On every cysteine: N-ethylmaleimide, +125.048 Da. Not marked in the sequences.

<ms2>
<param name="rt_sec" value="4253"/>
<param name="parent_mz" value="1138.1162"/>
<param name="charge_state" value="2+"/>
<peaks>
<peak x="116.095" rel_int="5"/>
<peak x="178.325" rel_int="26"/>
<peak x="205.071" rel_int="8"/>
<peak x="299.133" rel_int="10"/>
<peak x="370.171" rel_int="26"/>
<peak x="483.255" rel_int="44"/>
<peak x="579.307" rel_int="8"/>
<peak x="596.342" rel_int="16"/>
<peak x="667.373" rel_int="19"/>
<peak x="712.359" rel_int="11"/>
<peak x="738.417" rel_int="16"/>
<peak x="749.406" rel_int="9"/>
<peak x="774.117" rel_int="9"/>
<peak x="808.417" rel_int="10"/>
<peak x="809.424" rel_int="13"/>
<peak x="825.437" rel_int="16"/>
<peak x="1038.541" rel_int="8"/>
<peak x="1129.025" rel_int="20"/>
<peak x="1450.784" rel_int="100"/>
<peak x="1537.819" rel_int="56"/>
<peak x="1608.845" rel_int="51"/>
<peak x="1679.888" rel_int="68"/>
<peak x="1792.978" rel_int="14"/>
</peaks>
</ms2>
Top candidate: PSNALIAASPTLTATGPPTEPLR [good]
Monoisotopic mass: 2274.2220 Da | Precursor mass error: -1.8 ppm | Organism: Rhodotorula toruloides | Specificity: one end was not made by the enzyme | Residues the ladder does not order: P1-N3, P10-T13, A14-R23
Marked peaks:
1450.784: y(14)
1679.888: y(17)
1537.819: y(15)
1608.845: y(16)
483.255: b(5)
370.171: b(4)
667.373: b(7)
596.342: b(6)
825.437: b(9)
738.417: b(8)
1792.978: y(18)
808.417: b(9)-NH3
299.133: b(3)
579.307: b(6)-NH3
1038.541: y(10)

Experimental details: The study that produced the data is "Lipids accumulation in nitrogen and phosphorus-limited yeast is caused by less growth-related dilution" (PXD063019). Organisms in this study: Yarrowia lipolytica and Rhodotorula toruloides. Sample conditions: strain: IFO0880; material: cells; method: label-free data-dependent acquisition, Orbitrap Fusion Lumos. Proteolysis: trypsin. Fragmentation: HCD.